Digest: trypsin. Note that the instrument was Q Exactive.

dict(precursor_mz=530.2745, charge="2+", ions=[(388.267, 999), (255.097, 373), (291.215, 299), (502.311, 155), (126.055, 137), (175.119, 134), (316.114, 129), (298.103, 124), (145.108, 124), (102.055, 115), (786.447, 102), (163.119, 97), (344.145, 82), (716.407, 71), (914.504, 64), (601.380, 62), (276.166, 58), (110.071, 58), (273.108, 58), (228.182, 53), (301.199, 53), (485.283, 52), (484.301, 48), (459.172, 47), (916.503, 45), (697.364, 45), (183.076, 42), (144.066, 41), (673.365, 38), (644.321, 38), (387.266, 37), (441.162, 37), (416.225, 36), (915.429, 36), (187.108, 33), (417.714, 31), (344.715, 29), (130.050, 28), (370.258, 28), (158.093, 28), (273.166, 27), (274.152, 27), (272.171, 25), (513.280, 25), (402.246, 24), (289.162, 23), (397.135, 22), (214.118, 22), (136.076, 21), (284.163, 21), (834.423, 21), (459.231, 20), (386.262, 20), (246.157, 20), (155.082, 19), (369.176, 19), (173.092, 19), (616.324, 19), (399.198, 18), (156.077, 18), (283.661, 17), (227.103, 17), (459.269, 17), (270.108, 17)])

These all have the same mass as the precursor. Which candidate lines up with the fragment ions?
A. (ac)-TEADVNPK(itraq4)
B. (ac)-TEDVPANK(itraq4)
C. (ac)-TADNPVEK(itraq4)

The peptide is (ac)-TEADVNPK(itraq4) (A). A count of matched b and y ions gives 9 for A, 4 for B and 3 for C.

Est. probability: 0.99
Peak assignments:
102.055: E immonium
144.066: b1
145.108: tag ion
214.118: VN internal
255.097: b2-18
273.108: b2
291.215: y1
298.103: EAD-18 internal
316.114: EAD internal
344.145: b3
370.258: y2-18
388.267: y2
441.162: b4-18
459.172: b4
484.301: y3-18
485.283: y3-17
502.311: y3
601.380: y4
716.407: y5